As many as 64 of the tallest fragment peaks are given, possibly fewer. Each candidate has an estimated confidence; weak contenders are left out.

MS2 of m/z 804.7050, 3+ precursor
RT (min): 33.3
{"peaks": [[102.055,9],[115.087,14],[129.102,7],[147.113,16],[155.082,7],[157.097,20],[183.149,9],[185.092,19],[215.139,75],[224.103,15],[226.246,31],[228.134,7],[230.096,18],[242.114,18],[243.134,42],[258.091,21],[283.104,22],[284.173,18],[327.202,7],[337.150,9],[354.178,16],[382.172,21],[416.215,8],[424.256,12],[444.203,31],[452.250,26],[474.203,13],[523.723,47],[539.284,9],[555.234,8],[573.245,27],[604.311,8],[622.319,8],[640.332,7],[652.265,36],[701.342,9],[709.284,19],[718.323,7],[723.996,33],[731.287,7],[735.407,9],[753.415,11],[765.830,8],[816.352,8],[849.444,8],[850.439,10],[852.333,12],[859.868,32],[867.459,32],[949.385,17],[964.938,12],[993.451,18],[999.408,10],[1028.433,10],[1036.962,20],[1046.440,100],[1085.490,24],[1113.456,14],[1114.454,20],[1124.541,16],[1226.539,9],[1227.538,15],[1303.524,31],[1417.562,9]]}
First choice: LEPSGPISTINPC[Carbamidomethyl]PPC[Trioxidation]KEC[Carbamidomethyl]HK
Chance of being right: 90%
Other possibilities: none found
Formula: C100H162N28O35S3
Theoretical neutral mass: 2411.0920 Da
Error: +0.5 ppm
Share of listed intensity explained: 73%
Bonds covered: 17 of 20
Neutral mass: 2411.093 Da
Marked peaks: 147.113 = y1; 284.173 = y2; 444.203 = y3; 573.245 = y4; 701.342 = y5; 852.333 = y6; 949.385 = y7; 1046.440 = y8; 523.723 = y8(2+); 1303.524 = y10; 652.265 = y10(2+); 1417.562 = y11; 709.284 = y11(2+); 765.830 = y12(2+); 816.352 = y13(2+); 859.868 = y14(2+); 964.938 = y16(2+); 993.451 = y17(2+); 1036.962 = y18(2+); 1085.490 = y19(2+); 723.996 = y19(3+); 243.134 = b2; 129.102 = y1-H2O; 555.234 = y4-H2O; 1028.433 = y8-H2O; 215.139 = a2; 155.082 = int. GP; 157.097 = int. PS-CO; 185.092 = int. PS; 224.103 = int. PSG-H2O; 228.134 = int. IN; 230.096 = int. PC[Carbamidomethyl]-CO; 242.114 = int. PSG; 258.091 = int. PC[Carbamidomethyl]; 416.215 = int. STIN; 452.250 = int. PSGPI; 474.203 = int. PPC[Trioxidation]K; 539.284 = int. PSGPIS; 731.287 = int. PC[Carbamidomethyl]PPC[Trioxidation]K; 102.055 = imm(E)

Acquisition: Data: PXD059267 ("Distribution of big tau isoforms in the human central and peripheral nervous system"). The sample analysed here came from Homo sapiens. The study maps the distribution of big tau, a longer tau isoform containing exon 4a-long of MAPT, across human central and peripheral nervous tissues by mass spectrometry. These runs analyse tryptic digests of human spinal cord, sciatic nerve and brain tissue to confirm the big tau sequence. Recorded for this sample: material: spinal cord. Proteolysis was carried out with trypsin. Run on Orbitrap Exploris 480, fragmented with HCD.